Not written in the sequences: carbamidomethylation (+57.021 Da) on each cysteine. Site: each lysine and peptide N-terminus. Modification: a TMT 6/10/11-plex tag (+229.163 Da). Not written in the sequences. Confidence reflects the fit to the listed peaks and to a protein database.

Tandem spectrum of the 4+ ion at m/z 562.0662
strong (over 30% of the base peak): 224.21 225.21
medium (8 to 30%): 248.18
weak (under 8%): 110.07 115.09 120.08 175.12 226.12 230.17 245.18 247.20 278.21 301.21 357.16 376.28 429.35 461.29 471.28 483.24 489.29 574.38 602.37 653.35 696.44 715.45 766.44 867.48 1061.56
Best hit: ASTILPQMIGHTIAVHNGR - near certain, 99%
Modifications: only the fixed ones | Elemental formula: C95[13C]4H166N29[15N]O27S | Monoisotopic mass: 2244.2364 Da | Precursor mass error: -0.3 ppm | Backbone bonds with an ion: 10 of 18 | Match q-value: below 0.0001 | Source protein: Small ribosomal subunit protein uS19 (rpsS, Q31L11) | Location: 37-55
Annotated peaks:
y1+	175.12
y4+	483.24
y6+	653.35
y7+	766.44
y8+	867.48
y10+	1061.56
b1+	301.21
b3+	489.29
b4+	602.37
b5+	715.45
b3-H2O+	471.28
a3+	461.29
a4+	574.38
H immonium	110.07
whole tag	230.17

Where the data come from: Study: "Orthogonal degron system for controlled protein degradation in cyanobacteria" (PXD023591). Organism(s): Synechococcus elongatus PCC 7942 = FACHB-805. Experimental condition: strain: PCC 7942; method: TMT labelling, nanoLC-MS/MS Q Exactive HF-X, HCD DDA; mixed conditions: uninduced, 2 h induced, 4 h induced degron system (3 replicates each). enzyme=trypsin.